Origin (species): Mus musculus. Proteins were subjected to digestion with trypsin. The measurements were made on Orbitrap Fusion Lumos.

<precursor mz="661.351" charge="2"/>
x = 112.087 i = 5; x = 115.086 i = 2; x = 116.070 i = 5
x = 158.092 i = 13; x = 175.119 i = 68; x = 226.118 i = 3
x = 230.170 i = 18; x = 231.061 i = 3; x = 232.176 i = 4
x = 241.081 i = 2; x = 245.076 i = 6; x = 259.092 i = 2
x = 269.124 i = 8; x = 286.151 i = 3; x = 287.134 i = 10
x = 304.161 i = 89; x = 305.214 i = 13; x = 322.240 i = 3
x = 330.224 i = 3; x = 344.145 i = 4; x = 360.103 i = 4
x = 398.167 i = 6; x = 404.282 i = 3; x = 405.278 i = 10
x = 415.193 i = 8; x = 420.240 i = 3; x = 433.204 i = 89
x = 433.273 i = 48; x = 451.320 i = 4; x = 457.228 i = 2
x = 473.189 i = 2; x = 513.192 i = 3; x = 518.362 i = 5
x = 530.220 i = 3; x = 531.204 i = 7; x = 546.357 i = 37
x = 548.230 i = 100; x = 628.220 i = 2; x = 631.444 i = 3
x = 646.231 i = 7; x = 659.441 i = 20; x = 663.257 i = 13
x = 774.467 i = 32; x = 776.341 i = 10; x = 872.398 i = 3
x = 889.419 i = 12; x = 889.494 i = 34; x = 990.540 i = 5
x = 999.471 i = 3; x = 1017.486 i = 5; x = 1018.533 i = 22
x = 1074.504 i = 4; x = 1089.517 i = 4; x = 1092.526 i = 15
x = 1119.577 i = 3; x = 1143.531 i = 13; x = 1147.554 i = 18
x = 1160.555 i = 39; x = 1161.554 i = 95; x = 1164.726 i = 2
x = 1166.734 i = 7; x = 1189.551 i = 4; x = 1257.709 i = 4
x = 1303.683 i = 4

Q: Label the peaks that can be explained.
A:
mz,ion
175.119,y1 +R
304.161,y2 +E
433.204,y3 +E
548.230,y4 +D
663.257,y5 +D
776.341,y6 +L
889.419,y7 +L
433.273,b1 +[TMTpro]-Q
546.357,b2 +L
659.441,b3 +L
774.467,b4 +D
889.494,b5 +D
1018.533,b6 +E
158.092,y1-NH3
286.151,y2-H2O
287.134,y2-NH3
415.193,y3-H2O
530.220,y4-H2O
531.204,y4-NH3
646.231,y5-NH3
872.398,y7-NH3
405.278,a1
518.362,a2
631.444,a3
990.540,a6
231.061,DD internal
241.081,EE-H2O internal
245.076,DE internal
259.092,EE internal
344.145,LDD internal
360.103,DDE internal
457.228,LLDD internal
473.189,LDDE internal
112.087,imm R-NH3
305.214,tag ion

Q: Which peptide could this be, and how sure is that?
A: [TMTpro]-QLLDDEER
Probability: 0.99

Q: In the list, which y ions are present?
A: y1, y2, y3, y4, y5, y6 and y7.

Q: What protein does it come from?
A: Extended synaptotagmin-1 (Esyt1, Q3U7R1), residues 97 to 104.

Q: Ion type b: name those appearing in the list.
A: b1, b2, b3, b4, b5 and b6.

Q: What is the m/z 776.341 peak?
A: m/z 776.341 is labelled y6, which refers to the last 6 residues (LDDEER), charge 1+.